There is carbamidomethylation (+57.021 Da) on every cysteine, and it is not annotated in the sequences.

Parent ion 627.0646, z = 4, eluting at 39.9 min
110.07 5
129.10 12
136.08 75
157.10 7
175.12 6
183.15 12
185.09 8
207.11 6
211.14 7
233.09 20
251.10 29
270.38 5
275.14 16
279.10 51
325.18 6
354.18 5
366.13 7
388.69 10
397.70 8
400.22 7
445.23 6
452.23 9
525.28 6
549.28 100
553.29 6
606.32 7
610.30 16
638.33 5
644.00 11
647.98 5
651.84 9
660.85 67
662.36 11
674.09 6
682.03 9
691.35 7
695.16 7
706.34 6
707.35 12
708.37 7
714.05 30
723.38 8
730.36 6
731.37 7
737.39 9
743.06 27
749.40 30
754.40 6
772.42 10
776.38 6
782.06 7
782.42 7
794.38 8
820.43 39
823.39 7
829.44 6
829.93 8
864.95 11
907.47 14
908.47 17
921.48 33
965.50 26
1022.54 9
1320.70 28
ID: YDSPINSASHIPSSKTASLPGYGR
Posterior probability: 99%
Competing matches: n/a
Theoretical neutral mass: 2504.2296 Da | Error: -0.1 ppm | Matched intensity: 73% | Backbone bonds with an ion: 15 of 23 | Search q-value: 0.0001 | Protein: Actin-binding LIM protein 1 (ABLIM1, O14639) | Position in protein: 638-661 | Observed mass: 2504.229 Da | Residues whose order the peaks leave open: Y1-D2, P4-I5, S9-I11, P12-S14, G21-G23
Ions assigned:
110.07: imm. H
136.08: imm. Y
157.10: int. SP-CO
175.12: y1
183.15: int. PI-CO
185.09: int. SP
211.14: int. PI
251.10: a2
275.14: y5^2
279.10: b2
366.13: b3
400.22: int. PSSK
452.23: y4
525.28: y10^2
549.28: y5
553.29: y16^3
644.00: y19^3
651.84: y13-H2O^2
660.85: y13^2
662.36: y6
714.05: y21^3
743.06: y22^3
749.40: y7
820.43: y8
829.44: y16^2
829.93: y16^2+i
864.95: y17^2
908.47: y18^2
921.48: y9
965.50: y19^2
1320.70: y13

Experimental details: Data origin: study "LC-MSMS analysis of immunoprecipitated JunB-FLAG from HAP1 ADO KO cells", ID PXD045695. Taxonomy: Homo sapiens. The digesting enzyme was trypsin. How were the spectra acquired? On Orbitrap Eclipse, using HCD.